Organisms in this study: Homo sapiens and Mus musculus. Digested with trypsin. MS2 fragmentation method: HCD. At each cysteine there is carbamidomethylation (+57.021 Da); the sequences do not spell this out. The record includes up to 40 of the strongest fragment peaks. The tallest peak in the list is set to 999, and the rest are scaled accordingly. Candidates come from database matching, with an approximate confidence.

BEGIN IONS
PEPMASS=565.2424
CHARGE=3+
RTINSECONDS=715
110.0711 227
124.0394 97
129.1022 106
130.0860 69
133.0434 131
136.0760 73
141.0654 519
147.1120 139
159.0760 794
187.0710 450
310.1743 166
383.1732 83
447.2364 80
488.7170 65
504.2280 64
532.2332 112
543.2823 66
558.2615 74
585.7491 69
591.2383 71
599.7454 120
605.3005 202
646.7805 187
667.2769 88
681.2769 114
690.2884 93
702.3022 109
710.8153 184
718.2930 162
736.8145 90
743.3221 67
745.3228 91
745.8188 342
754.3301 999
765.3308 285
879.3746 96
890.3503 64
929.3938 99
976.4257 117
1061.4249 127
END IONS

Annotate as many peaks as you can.
y1 (147.1120), y2 (310.1743), y3 (447.2364), y5 (605.3005), y6 (765.3308), y6++ (383.1732), y7 (879.3746), y8 (976.4257), y8++ (488.7170), y10++ (646.7805), y11++ (710.8153), y12++ (754.3301), b2 (187.0710), b5 (558.2615), b6 (718.2930), b8 (929.3938), y1-H2O (129.1022), y1-NH3 (130.0860), y11-NH3++ (702.3022), y12-H2O++ (745.3228), y12-NH3++ (745.8188), a2 (159.0760), Imm-H (110.0711), Imm-C(cam) (133.0434), Imm-Y (136.0760)

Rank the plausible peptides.
- GESQRCPNCGTHYK (0.99)

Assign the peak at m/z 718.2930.
m/z 718.2930 is due to b6, that is, the first 6 residues (GESQRC), charge 1+.